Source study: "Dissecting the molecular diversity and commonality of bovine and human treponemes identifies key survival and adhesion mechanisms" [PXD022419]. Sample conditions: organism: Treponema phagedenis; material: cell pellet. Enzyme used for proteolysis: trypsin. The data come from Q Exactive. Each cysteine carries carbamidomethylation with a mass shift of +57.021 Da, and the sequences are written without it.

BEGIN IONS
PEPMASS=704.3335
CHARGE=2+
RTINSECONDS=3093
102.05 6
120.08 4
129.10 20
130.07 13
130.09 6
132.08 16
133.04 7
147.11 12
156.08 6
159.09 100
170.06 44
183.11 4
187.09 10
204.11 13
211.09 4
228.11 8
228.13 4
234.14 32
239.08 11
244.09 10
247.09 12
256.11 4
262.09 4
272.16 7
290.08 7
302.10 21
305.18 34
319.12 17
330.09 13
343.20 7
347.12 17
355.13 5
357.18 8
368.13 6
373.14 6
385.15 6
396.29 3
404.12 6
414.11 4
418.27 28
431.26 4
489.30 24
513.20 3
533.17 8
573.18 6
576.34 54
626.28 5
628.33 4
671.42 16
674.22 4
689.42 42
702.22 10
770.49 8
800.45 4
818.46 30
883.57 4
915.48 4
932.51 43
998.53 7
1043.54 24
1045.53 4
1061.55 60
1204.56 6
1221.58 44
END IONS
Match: WCENELSALASK [very strong, 99%]
PTMs: only the fixed ones
Molecular formula: C60H94N16O21S
Theoretical neutral mass: 1406.6500 Da
Error: +1.7 ppm
Share of listed intensity explained: 72%
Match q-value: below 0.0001
Protein: Glycogen synthase (glgA, A0A0B7GT63)
Observed mass: 1406.652 Da
Assignments: 102.05 [Imm-E] | 129.10 [y1-H2O] | 130.09 [y1-NH3] | 133.04 [Imm-C(cam)] | 147.11 [y1] | 159.09 [Imm-W] | 234.14 [y2] | 244.09 [int. EN] | 262.09 [int. CE-CO] | 272.16 [int. LSA] | 290.08 [int. CE] | 305.18 [y3] | 319.12 [a2] | 343.20 [int. SALA] | 347.12 [b2] | 355.13 [int. ENE-H2O] | 357.18 [int. NEL] | 373.14 [int. ENE] | 404.12 [int. CEN] | 418.27 [y4] | 489.30 [y5] | 533.17 [int. CENE] | 573.18 [b4-NH3] | 576.34 [y6] | 689.42 [y7] | 702.22 [b5-NH3] | 800.45 [y8-H2O] | 818.46 [y8] | 915.48 [y9-NH3] | 932.51 [y9] | 1043.54 [y10-H2O] | 1061.55 [y10] | 1204.56 [y11-NH3] | 1221.58 [y11]